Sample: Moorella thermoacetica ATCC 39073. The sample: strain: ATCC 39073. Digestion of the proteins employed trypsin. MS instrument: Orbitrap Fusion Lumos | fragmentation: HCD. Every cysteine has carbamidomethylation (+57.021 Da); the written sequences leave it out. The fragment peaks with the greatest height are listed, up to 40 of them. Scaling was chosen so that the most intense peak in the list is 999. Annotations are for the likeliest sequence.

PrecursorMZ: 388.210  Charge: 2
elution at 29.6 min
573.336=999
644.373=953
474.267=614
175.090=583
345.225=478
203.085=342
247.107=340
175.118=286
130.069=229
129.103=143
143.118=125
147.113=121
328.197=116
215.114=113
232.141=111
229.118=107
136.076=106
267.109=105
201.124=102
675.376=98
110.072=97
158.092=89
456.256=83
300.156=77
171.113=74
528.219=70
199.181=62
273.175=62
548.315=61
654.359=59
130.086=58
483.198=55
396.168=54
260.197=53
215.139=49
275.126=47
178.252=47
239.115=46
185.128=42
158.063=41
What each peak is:
mz,ion
175.118,y1+
232.141,y2+
345.225,y3+
474.267,y4+
573.336,y5+
644.373,y6+
203.085,b2+
158.092,y1-NH3+
215.114,y2-NH3+
328.197,y3-NH3+
456.256,y4-H2O+
175.090,a2+
143.118,int. AV-CO
171.113,int. AV
201.124,int. VE-CO
229.118,int. VE
300.156,int. AVE
Putative peptide: MAVELGR [0.99]
Monoisotopic mass: 774.4058 Da | Intensity explained: 72% | Backbone bonds with an ion: 6 of 6 | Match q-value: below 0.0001 | Observed mass: 774.405 Da